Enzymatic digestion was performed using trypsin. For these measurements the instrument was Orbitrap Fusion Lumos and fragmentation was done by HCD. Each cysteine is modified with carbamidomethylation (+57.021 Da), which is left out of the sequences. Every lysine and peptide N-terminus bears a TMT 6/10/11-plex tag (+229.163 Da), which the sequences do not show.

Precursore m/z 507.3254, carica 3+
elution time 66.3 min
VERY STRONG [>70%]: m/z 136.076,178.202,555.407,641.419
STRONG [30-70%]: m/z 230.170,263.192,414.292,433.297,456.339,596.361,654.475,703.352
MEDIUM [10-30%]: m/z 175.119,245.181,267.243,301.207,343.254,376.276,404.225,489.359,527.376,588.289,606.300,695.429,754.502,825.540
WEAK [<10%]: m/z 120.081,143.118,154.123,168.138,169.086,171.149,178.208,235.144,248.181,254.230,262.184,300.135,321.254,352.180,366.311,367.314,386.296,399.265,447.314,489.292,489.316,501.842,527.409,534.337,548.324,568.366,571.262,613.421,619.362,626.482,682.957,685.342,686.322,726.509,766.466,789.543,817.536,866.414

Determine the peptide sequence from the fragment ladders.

From precursor m/z 507.3254 and charge 3+, the neutral mass comes to 1518.954 Da.

The y ions, taken from the C-terminus, build up from water plus a proton (19.018):
y1 376.276: +357.258 = K(+229.16)
y2 433.297: +57.021 = G
y3 596.361: +163.064 = Y
y4 695.429: +99.068 = V
y5 766.466: +71.037 = A
From the final y ion to the full peptide (MH+): 753.50 = unidentified residues

The b series is read from the N-terminus and starts from a proton (1.007):
b1 301.207: +300.200 = A with the terminal +229.16
b2 414.292: +113.085 = L/I
b3 527.376: +113.084 = L/I
b4 641.419: +114.043 = N
b5 754.502: +113.083 = L/I
b6 825.540: +71.038 = A

Matched peptide: AIINLAVYGK. Calculated mass: 1518.954 Da. Caveat: nothing in these steps tells L from I.

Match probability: 99%
Ion assignments:
136.076 Y immonium
230.170 whole tag
301.207 b1
376.276 y1
386.296 a2
414.292 b2
433.297 y2
527.376 b3
596.361 y3
613.421 a4
641.419 b4
695.429 y4
726.509 a5
754.502 b5
766.466 y5
825.540 b6